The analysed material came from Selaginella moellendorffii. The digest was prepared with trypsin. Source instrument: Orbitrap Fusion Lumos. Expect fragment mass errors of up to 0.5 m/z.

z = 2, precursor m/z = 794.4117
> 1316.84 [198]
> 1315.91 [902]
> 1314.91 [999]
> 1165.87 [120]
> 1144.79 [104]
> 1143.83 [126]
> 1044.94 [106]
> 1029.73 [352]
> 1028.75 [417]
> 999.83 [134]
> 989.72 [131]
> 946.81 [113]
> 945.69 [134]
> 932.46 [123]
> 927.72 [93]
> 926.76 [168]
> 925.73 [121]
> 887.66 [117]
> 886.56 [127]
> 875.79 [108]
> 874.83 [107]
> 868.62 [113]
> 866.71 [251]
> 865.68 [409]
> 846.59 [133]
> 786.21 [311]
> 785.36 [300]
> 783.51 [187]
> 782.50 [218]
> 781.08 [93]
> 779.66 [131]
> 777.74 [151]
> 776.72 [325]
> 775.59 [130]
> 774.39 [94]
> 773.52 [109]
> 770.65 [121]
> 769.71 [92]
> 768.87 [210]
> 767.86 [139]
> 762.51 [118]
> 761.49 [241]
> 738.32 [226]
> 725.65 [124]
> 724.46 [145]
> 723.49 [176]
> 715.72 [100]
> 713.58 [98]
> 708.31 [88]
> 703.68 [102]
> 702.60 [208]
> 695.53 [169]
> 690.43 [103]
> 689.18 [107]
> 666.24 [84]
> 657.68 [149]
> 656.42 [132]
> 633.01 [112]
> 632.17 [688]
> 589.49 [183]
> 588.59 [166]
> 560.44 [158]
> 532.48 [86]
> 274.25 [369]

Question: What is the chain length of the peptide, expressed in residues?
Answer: The peptide is 13 residues long.

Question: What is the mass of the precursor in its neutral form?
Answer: 1586.809 Da, found by subtracting 1.00728 from the m/z and multiplying the difference by 2.

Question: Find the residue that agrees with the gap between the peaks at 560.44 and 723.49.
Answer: The spacing of 163.05 matches tyrosine (Y), whose residue mass is 163.06.

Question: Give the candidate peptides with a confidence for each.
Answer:
#1 (pyro)-QTIPHYYLTVDVR (99%)

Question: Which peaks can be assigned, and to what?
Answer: y2 274.25, a5 532.48, b5 560.44, y5 589.49, y10++ 632.17, a6 695.53, y6 702.60, y6 M+1 703.68, b6 723.49, precursor-H2O++ 785.36, y7 865.68, y7 M+1 866.71, b7-H2O 868.62, b7 886.56, y8 1028.75, y9 1165.87, b11 1314.91, b11 M+1 1315.91

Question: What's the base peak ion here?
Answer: It is b11 at m/z 1314.91: the first 11 residues (QTIPHYYLTVD), charge 1+.